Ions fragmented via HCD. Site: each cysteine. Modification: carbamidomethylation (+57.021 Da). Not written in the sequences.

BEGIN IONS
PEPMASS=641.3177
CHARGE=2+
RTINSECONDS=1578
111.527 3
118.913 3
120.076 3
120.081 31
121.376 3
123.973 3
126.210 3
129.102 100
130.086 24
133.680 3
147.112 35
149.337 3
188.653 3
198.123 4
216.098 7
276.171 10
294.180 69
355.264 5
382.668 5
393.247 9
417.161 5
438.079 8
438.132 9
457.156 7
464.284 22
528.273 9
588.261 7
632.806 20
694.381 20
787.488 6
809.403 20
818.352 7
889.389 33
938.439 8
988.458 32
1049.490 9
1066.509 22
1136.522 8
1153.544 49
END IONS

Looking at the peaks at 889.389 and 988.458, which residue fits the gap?
The gap is 99.069, which matches valine (V), residue mass 99.068.

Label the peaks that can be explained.
y1 at 147.112 | y2 at 294.180 | y3 at 393.247 | y4 at 464.284 | y6 at 694.381 | y7 at 809.403 | y8 at 938.439 | y9 at 1066.509 | y10 at 1153.544 | b5 at 588.261 | b7 at 818.352 | b8 at 889.389 | b9 at 988.458 | y1-H2O at 129.102 | y1-NH3 at 130.086 | y2-H2O at 276.171 | y9-NH3 at 1049.490 | y10-NH3 at 1136.522 | b2-H2O at 198.123 | precursor-NH3++ at 632.806 | internal-SQ at 216.098 | internal-DTEA at 417.161 | imm(F) at 120.081

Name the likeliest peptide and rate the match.
KSQEDTEAVFK, almost certain, 99%

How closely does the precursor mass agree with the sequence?
Compared with the calculated m/z (641.3197), the error amounts to -3.1 ppm.

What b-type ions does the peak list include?
b5, b7, b8 and b9.